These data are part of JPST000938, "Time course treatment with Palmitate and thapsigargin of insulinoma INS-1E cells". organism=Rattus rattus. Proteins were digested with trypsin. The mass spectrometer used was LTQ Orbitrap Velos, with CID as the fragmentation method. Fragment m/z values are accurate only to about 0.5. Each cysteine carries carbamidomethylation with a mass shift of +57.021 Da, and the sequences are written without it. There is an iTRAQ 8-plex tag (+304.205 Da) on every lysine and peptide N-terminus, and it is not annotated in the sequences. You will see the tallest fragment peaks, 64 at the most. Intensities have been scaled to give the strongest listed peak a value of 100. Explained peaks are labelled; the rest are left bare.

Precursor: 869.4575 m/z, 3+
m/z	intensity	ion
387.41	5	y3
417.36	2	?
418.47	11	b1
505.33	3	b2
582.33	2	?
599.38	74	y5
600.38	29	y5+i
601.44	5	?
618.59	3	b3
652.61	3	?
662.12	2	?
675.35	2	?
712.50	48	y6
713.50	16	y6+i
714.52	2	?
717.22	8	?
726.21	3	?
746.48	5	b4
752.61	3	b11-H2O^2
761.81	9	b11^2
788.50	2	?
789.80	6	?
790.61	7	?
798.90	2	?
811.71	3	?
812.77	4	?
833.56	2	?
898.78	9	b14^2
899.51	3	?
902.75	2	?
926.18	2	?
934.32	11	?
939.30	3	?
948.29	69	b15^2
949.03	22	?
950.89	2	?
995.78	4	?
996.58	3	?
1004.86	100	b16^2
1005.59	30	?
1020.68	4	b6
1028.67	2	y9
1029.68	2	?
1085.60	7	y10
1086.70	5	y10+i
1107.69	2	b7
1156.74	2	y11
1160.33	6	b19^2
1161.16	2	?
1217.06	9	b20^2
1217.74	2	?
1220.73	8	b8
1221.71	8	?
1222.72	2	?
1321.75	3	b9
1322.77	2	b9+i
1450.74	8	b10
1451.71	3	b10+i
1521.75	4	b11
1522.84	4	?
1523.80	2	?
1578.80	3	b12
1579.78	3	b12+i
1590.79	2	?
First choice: LSLQNCSLTEAGCGVLPDVLR
P(correct): 99%
PTMs: only the fixed ones
Chemical formula: C103[13C]7H188N31[15N]O36S2
Calculated monoisotopic mass: 2605.3511 Da
Error: -0.2 ppm
Residues the ladder does not order: N5-C6, C13-G14, P17-D18